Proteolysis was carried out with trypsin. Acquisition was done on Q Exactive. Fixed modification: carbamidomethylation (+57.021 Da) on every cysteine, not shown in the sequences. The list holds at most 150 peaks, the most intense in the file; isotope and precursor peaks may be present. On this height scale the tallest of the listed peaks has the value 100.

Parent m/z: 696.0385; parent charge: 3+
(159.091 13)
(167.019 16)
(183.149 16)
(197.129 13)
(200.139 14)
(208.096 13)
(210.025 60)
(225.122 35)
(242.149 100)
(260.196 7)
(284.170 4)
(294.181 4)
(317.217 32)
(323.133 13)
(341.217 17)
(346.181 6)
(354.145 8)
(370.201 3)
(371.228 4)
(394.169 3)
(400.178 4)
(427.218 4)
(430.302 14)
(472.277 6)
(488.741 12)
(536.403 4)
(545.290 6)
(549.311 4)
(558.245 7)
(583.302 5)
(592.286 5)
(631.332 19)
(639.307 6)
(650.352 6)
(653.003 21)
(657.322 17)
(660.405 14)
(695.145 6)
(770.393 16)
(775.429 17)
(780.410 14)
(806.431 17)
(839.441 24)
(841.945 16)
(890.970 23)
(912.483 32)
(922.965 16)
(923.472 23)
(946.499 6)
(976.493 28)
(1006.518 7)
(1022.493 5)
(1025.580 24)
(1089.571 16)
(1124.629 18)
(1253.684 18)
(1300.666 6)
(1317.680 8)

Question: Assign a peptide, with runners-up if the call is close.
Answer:
1. LQVADNKEVLHDM(ox)FLGLK (0.99)

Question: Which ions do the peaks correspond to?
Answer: 242.15 (b(2)), 225.12 (b(2)-17), 317.22 (y(3)), 976.49 (y(8)), 839.44 (y(7)), 1025.58 (y(9)-64), 1253.68 (y(11)-64), 775.43 (y(7)-64), 341.22 (b(3)), 1089.57 (y(9)), 780.41 (y(13)^2), 660.41 (y(6)-64), 430.30 (y(4)), 1317.68 (y(11)), 260.20 (y(2)), 1300.67 (y(11)-17), 545.29 (y(9)^2), 400.18 (int VADN)

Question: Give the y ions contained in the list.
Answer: y2, y3, y4, y7, y8, y9, y11 and y13.

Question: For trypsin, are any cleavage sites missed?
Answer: 1 in total, after K7.

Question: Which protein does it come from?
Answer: Apolipoprotein B-100 isoform X1 (apobb.1, A0A1S3M8X5), residues 3504 to 3521 (shared; other genes: 1).